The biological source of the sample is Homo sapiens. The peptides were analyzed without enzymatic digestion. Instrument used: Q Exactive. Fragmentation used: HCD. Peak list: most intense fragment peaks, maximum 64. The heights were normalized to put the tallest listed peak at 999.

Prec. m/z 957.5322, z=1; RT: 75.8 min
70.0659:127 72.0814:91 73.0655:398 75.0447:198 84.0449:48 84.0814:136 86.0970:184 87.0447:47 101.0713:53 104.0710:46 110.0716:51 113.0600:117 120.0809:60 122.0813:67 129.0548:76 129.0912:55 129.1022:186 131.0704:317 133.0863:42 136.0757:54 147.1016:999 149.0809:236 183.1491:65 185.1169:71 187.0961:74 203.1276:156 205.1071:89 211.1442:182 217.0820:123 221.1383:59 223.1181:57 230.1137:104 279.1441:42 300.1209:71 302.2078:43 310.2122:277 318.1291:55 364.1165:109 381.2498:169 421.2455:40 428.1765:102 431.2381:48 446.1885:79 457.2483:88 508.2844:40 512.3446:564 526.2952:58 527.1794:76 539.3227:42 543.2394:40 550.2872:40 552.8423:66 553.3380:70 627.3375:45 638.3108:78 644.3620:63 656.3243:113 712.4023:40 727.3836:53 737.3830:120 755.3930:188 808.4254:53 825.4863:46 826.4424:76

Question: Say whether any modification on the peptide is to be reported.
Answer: No reportable modification.

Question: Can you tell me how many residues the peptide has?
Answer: Residues: 9.

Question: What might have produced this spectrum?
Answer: SETQPLVAL (confidence 0.90)

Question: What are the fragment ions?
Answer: y3 +VAL 302.2078, y5 +PL 512.3446, b2 +SE 217.0820, b3 +T 318.1291, b4 +Q 446.1885, b5 +P 543.2394, b6 +L 656.3243, b7 +V 755.3930, b4-H2O 428.1765, b6-H2O 638.3108, b7-H2O 737.3830, b8-H2O 808.4254, internal-PLV 310.2122, internal-PLVA 381.2498, P immonium 70.0659, V immonium 72.0814, E-H2O immonium 84.0449, L/I immonium 86.0970, Q immonium 101.0713